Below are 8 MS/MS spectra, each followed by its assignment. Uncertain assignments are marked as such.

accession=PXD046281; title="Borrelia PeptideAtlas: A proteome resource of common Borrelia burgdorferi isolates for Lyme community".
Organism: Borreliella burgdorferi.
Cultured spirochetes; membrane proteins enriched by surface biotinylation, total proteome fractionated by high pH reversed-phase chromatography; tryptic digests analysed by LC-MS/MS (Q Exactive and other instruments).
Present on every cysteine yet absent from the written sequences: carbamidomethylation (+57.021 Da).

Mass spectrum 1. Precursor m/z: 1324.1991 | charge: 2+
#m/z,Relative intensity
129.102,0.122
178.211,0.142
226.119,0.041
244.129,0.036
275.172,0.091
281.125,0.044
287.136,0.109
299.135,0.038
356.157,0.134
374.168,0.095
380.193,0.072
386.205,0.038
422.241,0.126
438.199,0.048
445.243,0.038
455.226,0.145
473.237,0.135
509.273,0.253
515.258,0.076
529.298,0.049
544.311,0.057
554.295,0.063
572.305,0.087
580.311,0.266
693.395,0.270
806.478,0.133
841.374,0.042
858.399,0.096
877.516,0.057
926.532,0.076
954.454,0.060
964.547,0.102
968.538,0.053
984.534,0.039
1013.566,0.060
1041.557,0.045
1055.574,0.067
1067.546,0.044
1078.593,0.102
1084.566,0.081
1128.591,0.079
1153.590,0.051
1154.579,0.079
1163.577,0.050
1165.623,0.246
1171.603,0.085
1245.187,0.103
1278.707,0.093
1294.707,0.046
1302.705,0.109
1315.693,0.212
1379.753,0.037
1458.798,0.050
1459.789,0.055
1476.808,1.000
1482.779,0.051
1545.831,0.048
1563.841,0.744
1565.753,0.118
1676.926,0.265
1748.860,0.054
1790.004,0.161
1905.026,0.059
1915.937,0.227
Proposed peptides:
1) (ac)-DKSVVGN(deam)DLLSPTLSNSAILASFGAK (almost certain, 99%)
Matched peaks:
129.10,y1-H2O
275.17,y3
386.21,internal-NSAI
422.24,y4
509.27,y5
580.31,y6
693.40,y7
806.48,y8
877.52,y9
964.55,y10
1078.59,y11
1165.62,y12
1278.71,y13
1315.69,prec-NH3^2+
1379.75,y14
1458.80,y15-H2O
1459.79,y15-NH3
1476.81,y15
1482.78,b14
1545.83,y16-H2O
1563.84,y16
1676.93,y17
1790.00,y18
1905.03,y19

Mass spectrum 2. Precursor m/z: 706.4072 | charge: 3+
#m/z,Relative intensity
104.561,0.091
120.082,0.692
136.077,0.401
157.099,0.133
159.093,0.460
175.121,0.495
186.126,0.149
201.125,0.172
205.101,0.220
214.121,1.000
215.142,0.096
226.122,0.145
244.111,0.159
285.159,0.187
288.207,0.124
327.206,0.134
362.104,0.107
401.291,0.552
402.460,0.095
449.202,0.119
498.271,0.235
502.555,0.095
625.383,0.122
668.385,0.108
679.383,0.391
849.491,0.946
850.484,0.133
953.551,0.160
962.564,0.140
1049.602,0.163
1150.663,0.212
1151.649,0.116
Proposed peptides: none found

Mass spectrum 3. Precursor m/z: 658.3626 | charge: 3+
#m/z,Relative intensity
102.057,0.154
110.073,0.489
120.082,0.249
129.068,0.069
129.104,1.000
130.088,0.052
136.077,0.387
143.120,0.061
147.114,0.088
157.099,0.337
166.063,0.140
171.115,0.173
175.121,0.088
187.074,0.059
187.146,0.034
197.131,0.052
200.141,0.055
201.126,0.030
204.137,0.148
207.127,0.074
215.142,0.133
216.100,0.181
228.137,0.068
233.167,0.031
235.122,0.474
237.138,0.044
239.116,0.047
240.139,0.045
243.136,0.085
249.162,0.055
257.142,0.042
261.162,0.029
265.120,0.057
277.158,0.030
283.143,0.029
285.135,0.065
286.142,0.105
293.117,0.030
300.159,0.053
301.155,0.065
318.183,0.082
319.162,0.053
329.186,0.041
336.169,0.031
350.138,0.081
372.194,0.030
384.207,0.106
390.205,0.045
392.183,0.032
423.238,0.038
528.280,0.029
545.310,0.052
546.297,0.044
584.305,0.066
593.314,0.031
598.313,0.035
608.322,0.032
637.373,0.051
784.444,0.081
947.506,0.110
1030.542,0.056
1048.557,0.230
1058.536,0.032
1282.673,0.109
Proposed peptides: no peptide assigned

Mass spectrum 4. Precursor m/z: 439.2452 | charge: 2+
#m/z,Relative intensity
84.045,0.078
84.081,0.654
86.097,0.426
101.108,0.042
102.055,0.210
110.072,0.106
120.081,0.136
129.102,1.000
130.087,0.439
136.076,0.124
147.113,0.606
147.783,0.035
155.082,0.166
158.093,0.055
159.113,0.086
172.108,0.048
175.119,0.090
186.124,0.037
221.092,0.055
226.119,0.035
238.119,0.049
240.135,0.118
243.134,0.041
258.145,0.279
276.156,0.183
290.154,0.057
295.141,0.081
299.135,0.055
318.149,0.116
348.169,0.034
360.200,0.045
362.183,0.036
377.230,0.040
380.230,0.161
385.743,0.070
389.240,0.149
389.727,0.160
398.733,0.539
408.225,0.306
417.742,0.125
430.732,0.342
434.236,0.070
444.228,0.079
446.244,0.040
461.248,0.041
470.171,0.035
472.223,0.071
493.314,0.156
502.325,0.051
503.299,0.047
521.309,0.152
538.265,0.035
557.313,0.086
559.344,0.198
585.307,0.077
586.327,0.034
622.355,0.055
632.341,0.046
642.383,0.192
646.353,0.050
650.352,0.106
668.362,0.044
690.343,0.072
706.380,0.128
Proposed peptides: no confident match

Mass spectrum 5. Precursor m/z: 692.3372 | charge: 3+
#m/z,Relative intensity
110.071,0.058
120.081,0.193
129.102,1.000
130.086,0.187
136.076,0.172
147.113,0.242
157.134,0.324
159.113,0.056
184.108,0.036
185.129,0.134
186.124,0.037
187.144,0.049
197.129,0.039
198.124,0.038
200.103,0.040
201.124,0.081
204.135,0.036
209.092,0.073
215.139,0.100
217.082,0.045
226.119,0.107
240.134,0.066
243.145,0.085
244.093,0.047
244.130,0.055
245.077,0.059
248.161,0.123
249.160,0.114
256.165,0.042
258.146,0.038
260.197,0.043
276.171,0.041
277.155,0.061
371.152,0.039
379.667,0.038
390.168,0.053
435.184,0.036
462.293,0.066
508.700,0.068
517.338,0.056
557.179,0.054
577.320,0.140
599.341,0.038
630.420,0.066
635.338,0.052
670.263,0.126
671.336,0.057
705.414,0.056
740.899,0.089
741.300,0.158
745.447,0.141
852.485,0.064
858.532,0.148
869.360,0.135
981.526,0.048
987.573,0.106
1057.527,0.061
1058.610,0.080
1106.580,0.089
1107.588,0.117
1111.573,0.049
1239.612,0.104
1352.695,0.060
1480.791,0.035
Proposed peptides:
1) (ac)-N(deam)M(ox)HDLAQM(ox)AEIDLEKIK at M+1 (almost certain, 99%)
Matched peaks:
110.07,imm(H)
129.10,y1-H2O
130.09,y1-NH3
147.11,y1
260.20,y2
371.15,b6^2+
435.18,b7^2+
508.70,b8^2+
517.34,y4
557.18,b4
630.42,y5
670.26,b5
741.30,b6
745.45,y6
858.53,y7
869.36,b7
987.57,y8
1058.61,y9

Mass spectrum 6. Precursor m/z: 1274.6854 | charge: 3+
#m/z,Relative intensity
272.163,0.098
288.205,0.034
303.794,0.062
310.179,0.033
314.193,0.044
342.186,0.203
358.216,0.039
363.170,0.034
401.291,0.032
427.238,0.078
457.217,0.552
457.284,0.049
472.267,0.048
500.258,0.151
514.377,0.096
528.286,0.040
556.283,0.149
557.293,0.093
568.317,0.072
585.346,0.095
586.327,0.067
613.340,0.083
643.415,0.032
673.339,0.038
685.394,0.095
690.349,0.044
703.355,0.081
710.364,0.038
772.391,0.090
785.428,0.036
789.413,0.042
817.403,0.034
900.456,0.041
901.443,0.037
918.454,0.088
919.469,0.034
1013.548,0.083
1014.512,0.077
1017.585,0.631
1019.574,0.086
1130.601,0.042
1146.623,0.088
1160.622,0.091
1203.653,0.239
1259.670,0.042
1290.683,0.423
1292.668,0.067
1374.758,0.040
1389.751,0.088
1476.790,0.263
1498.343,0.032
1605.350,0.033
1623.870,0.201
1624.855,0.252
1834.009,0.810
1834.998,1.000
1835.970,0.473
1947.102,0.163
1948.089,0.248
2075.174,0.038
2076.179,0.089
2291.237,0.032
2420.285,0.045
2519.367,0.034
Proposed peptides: no confident match

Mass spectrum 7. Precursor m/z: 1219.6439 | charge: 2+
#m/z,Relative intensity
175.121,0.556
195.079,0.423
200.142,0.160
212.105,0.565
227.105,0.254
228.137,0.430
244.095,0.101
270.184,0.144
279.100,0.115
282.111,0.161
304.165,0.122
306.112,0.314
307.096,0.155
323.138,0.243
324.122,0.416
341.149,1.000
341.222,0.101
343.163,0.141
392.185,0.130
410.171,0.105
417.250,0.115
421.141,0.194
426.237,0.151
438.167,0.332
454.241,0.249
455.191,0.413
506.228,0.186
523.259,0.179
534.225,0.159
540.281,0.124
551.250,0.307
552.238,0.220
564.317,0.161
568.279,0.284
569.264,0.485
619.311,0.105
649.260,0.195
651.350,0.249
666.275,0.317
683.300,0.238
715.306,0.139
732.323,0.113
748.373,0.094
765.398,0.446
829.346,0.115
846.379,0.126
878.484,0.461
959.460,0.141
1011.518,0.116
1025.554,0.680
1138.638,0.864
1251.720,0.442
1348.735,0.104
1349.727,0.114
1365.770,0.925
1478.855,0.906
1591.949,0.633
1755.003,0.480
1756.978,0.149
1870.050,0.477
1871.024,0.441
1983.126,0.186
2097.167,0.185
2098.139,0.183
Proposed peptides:
1) NPENLDYLLNILFLNSFLER at M+1 (highly likely, 90%)
Matched peaks:
175.12,y1
195.08,b2-NH3
200.14,internal-NL-CO
212.11,b2
227.11,internal-PE
228.14,internal-NL
244.10,internal-EN
279.10,internal-DY
304.17,y2
323.14,b3-H2O
324.12,b3-NH3
341.15,b3
341.22,internal-LLN
343.16,internal-NLD
392.19,internal-LDY
417.25,y3
438.17,b4-NH3
454.24,internal-PENL
455.19,b4
506.23,internal-NLDY
540.28,a5
551.25,b5-NH3
564.32,y4
568.28,b5
569.26,internal-PENLD
651.35,y5
666.28,b6-NH3
683.30,b6
732.32,internal-PENLDY
748.37,y6-NH3
765.40,y6
829.35,b7-NH3
846.38,b7
878.48,y7
959.46,b8
1025.55,y8
1138.64,y9
1251.72,y10
1348.74,y11-NH3
1349.73,y11-NH3 iso1
1365.77,y11
1478.86,y12
1591.95,y13
1755.00,y14
1870.05,y15
1871.02,y15 iso1
1983.13,y16
2097.17,y17
2098.14,y17 iso1

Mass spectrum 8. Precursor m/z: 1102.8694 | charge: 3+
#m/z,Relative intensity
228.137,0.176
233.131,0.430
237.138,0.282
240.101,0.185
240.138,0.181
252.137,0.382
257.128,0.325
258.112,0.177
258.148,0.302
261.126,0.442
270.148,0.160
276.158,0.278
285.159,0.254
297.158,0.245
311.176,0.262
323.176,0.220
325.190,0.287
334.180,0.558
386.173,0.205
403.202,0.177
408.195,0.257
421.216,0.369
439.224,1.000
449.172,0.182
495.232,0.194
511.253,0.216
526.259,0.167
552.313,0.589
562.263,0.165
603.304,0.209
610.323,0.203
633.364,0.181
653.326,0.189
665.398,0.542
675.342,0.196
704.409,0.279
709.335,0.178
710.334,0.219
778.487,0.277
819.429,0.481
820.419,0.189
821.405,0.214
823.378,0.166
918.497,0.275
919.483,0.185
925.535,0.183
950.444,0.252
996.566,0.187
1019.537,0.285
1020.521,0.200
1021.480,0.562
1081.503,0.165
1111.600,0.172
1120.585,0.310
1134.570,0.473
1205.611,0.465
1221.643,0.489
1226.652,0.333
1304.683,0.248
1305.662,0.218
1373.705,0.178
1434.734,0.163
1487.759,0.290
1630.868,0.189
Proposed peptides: no confident match